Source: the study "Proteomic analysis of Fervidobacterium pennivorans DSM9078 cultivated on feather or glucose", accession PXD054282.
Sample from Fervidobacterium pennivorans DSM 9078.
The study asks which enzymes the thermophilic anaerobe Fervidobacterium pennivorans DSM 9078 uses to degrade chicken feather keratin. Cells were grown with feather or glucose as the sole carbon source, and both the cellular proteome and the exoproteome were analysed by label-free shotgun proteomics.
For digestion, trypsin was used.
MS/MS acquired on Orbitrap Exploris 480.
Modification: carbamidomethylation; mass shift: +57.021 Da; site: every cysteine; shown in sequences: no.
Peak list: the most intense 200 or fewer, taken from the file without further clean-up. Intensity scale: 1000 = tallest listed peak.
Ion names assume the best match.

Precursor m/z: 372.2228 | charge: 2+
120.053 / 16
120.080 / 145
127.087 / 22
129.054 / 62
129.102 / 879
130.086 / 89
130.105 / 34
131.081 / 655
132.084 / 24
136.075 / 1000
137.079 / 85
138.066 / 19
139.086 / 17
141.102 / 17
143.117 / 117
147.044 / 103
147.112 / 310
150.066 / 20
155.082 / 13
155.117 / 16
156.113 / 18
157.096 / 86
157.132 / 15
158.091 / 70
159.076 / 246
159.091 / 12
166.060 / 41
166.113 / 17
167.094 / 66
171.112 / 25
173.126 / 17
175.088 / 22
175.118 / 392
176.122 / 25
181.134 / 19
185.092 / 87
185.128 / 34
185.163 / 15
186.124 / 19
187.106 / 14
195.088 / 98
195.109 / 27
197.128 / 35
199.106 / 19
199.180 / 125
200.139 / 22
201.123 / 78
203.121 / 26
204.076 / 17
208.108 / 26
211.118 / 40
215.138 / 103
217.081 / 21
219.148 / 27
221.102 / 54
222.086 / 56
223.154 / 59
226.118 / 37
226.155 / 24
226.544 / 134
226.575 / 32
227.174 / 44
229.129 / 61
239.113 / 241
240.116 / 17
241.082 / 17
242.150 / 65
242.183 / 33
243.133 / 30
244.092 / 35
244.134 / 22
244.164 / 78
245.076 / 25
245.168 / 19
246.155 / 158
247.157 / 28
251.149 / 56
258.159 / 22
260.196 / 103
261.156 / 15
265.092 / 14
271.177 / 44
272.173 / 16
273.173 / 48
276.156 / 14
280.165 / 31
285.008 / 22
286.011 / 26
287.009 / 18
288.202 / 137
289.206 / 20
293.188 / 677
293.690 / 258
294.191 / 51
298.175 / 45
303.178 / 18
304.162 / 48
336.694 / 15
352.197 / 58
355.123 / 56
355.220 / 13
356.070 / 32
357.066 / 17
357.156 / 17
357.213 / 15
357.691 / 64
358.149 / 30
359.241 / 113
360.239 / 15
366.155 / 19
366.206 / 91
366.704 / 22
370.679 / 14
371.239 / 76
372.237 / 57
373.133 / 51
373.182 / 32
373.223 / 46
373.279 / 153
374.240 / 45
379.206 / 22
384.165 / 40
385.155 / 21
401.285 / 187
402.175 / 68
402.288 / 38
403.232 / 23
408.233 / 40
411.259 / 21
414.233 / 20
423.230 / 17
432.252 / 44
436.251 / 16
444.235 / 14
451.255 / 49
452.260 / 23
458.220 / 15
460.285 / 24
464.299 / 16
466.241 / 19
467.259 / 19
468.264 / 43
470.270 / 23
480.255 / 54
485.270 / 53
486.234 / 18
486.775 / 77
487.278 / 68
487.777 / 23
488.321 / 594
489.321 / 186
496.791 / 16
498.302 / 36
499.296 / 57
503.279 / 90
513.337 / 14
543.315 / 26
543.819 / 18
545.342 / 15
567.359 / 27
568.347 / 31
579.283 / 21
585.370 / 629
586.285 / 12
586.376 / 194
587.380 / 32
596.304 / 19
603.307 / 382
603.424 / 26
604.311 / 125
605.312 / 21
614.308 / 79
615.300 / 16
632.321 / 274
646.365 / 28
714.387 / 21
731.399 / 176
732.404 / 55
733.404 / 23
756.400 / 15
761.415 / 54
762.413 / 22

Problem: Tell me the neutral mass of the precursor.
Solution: The value is 742.431 Da, the product of (m/z − 1.00728) and 2.

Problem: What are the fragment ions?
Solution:
y5²⁺ 293.19
a2 131.08
y5 585.37
y4 488.32
y1 175.12
y5²⁺+i 293.69
b2 159.08
y5+i 586.38
y3 401.29
y4+i 489.32
y2 288.20
y1-NH3 158.09
y5²⁺+2i 294.19
int. PSL 298.18
y2-NH3 271.18
y3+i 402.29
y5+2i 587.38
y5-NH3 568.35
int. PSL-H2O 280.17
y5-H2O 567.36
y1+i 176.12
a2+i 132.08
int. PSLL 411.26
y2+i 289.21

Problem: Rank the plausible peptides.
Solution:
1) SAPSLLR, 98%

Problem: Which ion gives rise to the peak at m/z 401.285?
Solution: mz=401.285; ion=y3; description=the last 3 residues (LLR), charge 1+

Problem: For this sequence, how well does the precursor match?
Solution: The error is -3.6 ppm relative to the theoretical m/z of 372.2241.

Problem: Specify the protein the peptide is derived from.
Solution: Lipid A core-O-antigen ligase-like enyme (Ferpe_0250, H9UA53), residues 263 to 269.

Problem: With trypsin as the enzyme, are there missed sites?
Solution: None.